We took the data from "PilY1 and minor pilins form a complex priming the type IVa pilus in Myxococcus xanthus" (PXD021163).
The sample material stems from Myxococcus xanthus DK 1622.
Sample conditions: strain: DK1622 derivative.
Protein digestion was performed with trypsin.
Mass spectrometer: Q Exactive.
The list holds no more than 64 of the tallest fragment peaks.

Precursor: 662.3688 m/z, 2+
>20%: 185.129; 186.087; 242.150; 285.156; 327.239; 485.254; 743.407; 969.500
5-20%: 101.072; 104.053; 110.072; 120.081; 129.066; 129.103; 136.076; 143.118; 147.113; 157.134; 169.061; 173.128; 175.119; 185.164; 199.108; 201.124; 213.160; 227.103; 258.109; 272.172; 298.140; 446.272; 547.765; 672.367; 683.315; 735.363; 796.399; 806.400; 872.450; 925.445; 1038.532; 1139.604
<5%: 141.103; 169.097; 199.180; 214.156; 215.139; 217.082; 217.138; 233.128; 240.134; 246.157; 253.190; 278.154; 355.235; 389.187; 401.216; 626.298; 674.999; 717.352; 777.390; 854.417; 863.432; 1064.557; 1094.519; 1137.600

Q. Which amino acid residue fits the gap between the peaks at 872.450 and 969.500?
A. The match is proline (P): gap 97.050, residue mass 97.053.

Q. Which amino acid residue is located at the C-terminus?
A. R, that is, arginine.

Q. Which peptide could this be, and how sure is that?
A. LAGLPEAPEGTLR [99%]

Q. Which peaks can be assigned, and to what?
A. 175.119 = y1+ | 446.272 = y4+ | 672.367 = y6+ | 743.407 = y7+ | 872.450 = y8+ | 969.500 = y9+ | 485.254 = y9++ | 1139.604 = y11+ | 185.129 = b2+ | 242.150 = b3+ | 355.235 = b4+ | 157.134 = a2+ | 214.156 = a3+ | 327.239 = a4+ | 101.072 = internal AG-CO | 129.066 = internal AG | 141.103 = internal AP-CO | 169.097 = internal AP | 199.108 = internal PE-CO | 215.139 = internal TL | 227.103 = internal PE | 298.140 = internal PEA
Likely also present: GQVIELGGYQMK (2+, m/z 661.84): 147.113 = y1+ | 186.087 = b2+ | 278.154 = y2+ | 285.156 = b3+ | 626.298 = y5+ | 683.315 = y6+ | 796.399 = y7+ | 925.445 = y8+ | 1038.532 = y9+ | 1137.600 = y10+